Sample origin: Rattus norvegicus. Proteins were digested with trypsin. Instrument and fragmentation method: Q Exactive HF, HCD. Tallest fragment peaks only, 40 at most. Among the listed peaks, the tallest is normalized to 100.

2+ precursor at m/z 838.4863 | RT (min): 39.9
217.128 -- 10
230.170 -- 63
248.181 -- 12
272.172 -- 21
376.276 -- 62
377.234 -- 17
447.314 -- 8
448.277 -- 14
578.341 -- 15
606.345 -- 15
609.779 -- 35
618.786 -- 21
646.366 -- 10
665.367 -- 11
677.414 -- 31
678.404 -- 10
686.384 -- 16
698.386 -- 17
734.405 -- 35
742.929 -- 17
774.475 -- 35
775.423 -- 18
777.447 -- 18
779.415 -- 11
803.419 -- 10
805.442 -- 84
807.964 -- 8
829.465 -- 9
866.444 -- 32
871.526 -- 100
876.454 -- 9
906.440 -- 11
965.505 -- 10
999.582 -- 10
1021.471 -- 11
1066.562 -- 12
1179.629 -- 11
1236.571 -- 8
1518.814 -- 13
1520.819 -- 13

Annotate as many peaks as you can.
230.170: cleaved tag, 376.276: y1, 377.234: b1, 448.277: b2, 606.345: b4, 677.414: y4, 734.405: b6, 774.475: y5, 777.447: a7, 805.442: b7, 871.526: y6, 999.582: y8

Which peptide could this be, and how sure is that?
1) (tmt)-FAGTAGAPPPGFK(tmt) (prob. 99%)

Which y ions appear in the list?
y1, y4, y5, y6 and y8.